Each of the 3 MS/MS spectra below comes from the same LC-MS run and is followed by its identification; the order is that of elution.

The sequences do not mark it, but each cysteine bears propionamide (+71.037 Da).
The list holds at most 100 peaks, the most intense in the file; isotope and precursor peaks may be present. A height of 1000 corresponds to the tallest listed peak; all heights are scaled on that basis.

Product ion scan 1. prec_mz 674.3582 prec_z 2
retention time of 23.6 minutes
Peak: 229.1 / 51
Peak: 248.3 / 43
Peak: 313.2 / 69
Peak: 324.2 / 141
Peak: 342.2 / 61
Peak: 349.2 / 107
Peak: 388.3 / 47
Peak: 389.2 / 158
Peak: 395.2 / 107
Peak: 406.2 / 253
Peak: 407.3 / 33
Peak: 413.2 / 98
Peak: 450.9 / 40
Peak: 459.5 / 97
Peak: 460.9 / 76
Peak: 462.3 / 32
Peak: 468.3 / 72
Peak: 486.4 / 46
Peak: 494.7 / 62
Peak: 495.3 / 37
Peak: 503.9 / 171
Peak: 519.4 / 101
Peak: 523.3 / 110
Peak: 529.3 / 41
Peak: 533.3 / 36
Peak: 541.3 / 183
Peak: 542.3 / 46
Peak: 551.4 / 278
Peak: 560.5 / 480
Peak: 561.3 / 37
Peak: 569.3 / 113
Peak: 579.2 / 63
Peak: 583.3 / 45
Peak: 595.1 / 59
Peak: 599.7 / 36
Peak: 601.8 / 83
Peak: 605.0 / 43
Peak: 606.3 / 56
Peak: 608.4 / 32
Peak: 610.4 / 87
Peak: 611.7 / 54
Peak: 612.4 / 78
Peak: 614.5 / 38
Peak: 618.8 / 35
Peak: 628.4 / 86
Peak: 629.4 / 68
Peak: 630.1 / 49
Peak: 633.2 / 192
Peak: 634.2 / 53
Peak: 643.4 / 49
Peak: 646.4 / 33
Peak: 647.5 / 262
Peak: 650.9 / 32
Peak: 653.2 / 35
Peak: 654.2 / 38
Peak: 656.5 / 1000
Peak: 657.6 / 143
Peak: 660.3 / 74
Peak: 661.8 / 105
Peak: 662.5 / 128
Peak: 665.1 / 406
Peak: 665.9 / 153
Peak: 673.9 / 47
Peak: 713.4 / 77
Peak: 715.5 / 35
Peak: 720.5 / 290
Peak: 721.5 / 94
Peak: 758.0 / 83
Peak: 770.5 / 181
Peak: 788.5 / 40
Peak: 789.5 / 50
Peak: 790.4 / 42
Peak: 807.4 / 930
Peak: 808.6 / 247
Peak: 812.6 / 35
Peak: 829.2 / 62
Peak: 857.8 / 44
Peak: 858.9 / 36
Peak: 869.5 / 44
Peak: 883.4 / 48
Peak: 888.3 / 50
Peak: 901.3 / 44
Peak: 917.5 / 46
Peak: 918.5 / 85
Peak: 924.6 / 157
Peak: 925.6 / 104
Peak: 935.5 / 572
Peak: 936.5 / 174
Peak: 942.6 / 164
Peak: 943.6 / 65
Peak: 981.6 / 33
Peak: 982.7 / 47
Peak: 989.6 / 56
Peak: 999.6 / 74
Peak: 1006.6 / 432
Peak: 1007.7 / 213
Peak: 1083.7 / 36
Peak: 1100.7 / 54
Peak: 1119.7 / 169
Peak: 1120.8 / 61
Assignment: EVIAQSSNIGTTK (prob. 0.99)
Share of listed intensity explained: 56%
Assignments:
229.1: b_2
248.3: y_2
324.2: b_3-H2O
342.2: b_3
349.2: y_3
388.3: y_4-H2O
395.2: b_4-H2O
406.2: y_4
407.3: y_4 13C
413.2: b_4
503.9: y_10++
519.4: y_5
523.3: b_5-H2O
541.3: b_5
542.3: b_5 13C
560.5: y_11++
610.4: b_6-H2O
628.4: b_6
665.1: p-H2O++
715.5: b_7
720.5: y_7
721.5: y_7 13C
789.5: y_8-H2O
807.4: y_8
808.6: y_8 13C
917.5: y_9-H2O
918.5: y_9-NH3
924.6: b_9-H2O
935.5: y_9
936.5: y_9 13C
942.6: b_9
943.6: b_9 13C
981.6: b_10-H2O
989.6: y_10-NH3
999.6: b_10
1006.6: y_10
1007.7: y_10 13C
1083.7: b_11-NH3
1100.7: b_11
1119.7: y_11
1120.8: y_11 13C

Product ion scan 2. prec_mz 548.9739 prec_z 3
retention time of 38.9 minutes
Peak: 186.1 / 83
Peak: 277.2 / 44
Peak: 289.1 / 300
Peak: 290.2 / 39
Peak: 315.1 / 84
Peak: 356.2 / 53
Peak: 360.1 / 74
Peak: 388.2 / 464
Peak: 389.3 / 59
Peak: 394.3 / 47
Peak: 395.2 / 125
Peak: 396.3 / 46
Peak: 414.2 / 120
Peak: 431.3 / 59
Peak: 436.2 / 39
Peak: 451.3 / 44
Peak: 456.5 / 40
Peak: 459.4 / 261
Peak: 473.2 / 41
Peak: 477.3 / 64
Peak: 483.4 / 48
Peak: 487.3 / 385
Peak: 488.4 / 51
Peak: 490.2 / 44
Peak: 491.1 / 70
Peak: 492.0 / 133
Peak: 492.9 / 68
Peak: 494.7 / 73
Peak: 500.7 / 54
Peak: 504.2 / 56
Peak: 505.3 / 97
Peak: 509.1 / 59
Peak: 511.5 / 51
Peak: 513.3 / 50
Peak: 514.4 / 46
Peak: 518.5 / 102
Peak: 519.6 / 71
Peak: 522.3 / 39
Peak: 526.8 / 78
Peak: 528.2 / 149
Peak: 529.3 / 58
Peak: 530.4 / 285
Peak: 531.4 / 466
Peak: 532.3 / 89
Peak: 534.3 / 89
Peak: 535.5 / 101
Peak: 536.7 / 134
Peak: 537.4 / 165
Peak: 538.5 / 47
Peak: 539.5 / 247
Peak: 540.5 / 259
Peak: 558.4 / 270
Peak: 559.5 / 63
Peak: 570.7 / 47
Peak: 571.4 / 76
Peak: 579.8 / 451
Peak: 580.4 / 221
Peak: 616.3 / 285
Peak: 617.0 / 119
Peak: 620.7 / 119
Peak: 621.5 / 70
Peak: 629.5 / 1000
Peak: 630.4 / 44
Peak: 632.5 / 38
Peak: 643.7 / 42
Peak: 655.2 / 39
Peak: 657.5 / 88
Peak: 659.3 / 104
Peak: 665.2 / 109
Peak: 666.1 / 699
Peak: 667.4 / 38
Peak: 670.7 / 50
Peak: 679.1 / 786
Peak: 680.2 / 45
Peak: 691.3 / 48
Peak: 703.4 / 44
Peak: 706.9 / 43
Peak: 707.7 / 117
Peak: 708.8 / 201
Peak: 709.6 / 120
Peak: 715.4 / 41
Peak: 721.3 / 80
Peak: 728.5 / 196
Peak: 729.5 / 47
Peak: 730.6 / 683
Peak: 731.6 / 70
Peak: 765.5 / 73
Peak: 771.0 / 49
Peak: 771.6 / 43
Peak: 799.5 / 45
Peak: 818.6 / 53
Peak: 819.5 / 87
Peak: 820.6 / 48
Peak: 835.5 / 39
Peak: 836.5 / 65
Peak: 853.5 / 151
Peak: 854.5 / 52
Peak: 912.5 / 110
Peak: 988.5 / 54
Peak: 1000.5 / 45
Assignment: NAEVSKVPYVAVVGGR (prob. 0.99)
Share of listed intensity explained: 51%
Assignments:
186.1: b_2
289.1: y_3
315.1: b_3
388.2: y_4
389.3: y_4 13C
414.2: b_4
459.4: y_9++
487.3: y_5
488.4: y_5 13C
535.5: b_10-H2O++
558.4: y_6
559.5: y_6 13C
579.8: b_11++
616.3: y_12++
629.5: b_12++
657.5: y_7
666.1: y_13++
679.1: b_13++
707.7: b_14++
728.5: b_7
729.5: b_7 13C
730.6: y_14++
988.5: b_9

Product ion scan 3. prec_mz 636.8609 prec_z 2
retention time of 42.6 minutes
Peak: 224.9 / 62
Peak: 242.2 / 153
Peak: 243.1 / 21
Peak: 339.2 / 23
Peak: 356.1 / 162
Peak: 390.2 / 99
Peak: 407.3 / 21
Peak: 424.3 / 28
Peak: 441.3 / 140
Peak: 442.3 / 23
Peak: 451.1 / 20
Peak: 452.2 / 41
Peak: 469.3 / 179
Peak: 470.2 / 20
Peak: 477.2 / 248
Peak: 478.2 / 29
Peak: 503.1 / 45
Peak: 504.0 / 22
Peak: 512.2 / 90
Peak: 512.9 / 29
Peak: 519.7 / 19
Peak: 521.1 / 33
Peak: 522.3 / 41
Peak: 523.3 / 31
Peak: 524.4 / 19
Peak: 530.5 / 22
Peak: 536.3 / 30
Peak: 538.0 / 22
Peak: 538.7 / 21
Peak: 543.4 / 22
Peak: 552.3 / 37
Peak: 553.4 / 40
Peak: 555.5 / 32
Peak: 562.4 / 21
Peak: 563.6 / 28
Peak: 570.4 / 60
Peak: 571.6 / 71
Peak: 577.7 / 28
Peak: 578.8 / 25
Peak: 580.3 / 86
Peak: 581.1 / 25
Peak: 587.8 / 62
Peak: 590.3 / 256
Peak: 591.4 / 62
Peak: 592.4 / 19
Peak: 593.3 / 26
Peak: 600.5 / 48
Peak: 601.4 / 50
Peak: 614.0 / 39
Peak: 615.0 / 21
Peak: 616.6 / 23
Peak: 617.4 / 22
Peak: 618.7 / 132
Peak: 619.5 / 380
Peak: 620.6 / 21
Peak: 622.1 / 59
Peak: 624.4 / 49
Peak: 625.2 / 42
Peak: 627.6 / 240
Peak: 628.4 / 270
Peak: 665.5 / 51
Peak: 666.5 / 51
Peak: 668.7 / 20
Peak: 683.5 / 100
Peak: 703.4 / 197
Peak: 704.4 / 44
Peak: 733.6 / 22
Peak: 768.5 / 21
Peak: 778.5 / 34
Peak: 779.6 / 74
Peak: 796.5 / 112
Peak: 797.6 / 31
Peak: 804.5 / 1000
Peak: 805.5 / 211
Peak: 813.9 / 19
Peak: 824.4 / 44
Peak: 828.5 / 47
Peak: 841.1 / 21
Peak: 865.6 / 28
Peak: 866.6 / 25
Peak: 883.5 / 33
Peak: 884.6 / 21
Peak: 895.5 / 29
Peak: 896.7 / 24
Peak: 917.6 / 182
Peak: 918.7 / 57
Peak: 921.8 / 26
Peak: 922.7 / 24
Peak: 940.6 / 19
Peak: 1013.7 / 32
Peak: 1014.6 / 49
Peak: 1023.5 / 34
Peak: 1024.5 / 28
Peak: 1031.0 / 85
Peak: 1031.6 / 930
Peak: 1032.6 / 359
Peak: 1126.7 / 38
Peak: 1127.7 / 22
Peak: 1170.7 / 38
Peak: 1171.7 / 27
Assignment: LQNITLLSGGEK (prob. 0.99)
Share of listed intensity explained: 63%
Assignments:
242.2: b_2
339.2: b_3-NH3
356.1: b_3
390.2: y_4
441.3: a_4
452.2: b_4-NH3
469.3: b_4
470.2: b_4 13C
477.2: y_5
478.2: y_5 13C
552.3: b_5-H2O
553.4: b_5-NH3
570.4: b_5
580.3: y_11++
590.3: y_6
591.4: y_6 13C
665.5: b_6-H2O
683.5: b_6
703.4: y_7
704.4: y_7 13C
768.5: a_7
778.5: b_7-H2O
796.5: b_7
797.6: b_7 13C
804.5: y_8
805.5: y_8 13C
865.6: b_8-H2O
883.5: b_8
884.6: b_8 13C
917.6: y_9
918.7: y_9 13C
940.6: b_9
1014.6: y_10-NH3
1031.6: y_10
1032.6: y_10 13C
1126.7: b_11
1127.7: b_11 13C

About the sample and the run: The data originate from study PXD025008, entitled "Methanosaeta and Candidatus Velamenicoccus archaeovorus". Metaproteomics of a methanogenic limonene-degrading enrichment culture containing Methanosaeta and the Omnitrophica (OP3) epibiont Candidatus Velamenicoccus archaeovorus, to study its predatory metabolism. Two replicate cultures were split by differential centrifugation into three cell fractions (10kS cells, 100S aggregates, 100S cells), each separated by SDS-PAGE into 10 gel slices. Experimental condition: run type: fraction series; organism: Methanosaeta and Candidatus Velamenicoccus archaeovorus (enrichment culture); material: cells; medium: methanogenic medium with limonene as carbon source; fraction: gel slice 01. The sample was digested using trypsin. MS2 spectra: CID, acquired on LTQ Orbitrap Velos. Expect fragment mass errors of up to 0.5 m/z.